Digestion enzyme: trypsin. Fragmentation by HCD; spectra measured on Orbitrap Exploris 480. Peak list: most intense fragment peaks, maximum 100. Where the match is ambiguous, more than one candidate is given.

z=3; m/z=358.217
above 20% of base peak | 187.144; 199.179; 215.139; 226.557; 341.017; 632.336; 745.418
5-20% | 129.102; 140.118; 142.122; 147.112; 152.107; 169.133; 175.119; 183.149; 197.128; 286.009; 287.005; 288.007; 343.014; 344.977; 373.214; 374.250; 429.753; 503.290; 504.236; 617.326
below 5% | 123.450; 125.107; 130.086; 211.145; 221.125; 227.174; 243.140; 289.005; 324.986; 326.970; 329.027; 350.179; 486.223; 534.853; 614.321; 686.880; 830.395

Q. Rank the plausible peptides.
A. LTIIEEARK
Probability correct: 0.99

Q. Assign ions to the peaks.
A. 129.102 y1-H2O, 130.086 y1-NH3, 147.112 y1, 187.144 a2, 197.128 b2-H2O, 199.179 int. II-CO, 215.139 b2, 227.174 int. II, 373.214 y6++, 374.250 y3, 429.753 y7++, 503.290 y4, 614.321 y5-H2O, 632.336 y5, 745.418 y6

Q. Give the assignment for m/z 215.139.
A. m/z 215.139, ion b2, the first 2 residues (LT), charge 1+.